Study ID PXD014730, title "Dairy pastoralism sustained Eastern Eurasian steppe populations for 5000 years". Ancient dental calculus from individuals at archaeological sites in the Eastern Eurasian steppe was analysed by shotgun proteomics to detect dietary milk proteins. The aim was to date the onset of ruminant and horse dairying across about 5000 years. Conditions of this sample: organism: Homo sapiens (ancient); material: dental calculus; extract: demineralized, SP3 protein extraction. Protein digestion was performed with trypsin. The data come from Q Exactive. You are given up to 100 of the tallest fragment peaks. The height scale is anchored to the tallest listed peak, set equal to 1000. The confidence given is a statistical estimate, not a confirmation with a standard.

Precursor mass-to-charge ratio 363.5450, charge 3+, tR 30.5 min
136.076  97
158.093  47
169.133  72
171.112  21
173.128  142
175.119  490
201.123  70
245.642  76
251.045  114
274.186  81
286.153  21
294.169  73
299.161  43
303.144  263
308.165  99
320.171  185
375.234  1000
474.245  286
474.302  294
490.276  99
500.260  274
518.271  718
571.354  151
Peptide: YRPTPVTVR (confidence 99%)
PTMs: none | Theoretical neutral mass: 1087.6138 Da | Bonds covered: 6 of 8 | Observed mass: 1087.613 Da | Order not shown by the fragments: Y1-R2, P3-T4
Annotated peaks: 375.234 y3, 518.271 b4, 175.119 y1, 474.302 y4, 500.260 b4-H2O, 303.144 b2-NH3, 320.171 b2, 571.354 y5, 173.128 internal-VT-CO, 308.165 b5^2, 490.276 a4, 136.076 Imm-Y, 274.186 y2, 201.123 internal-VT, 158.093 y1-NH3, 299.161 b5-H2O^2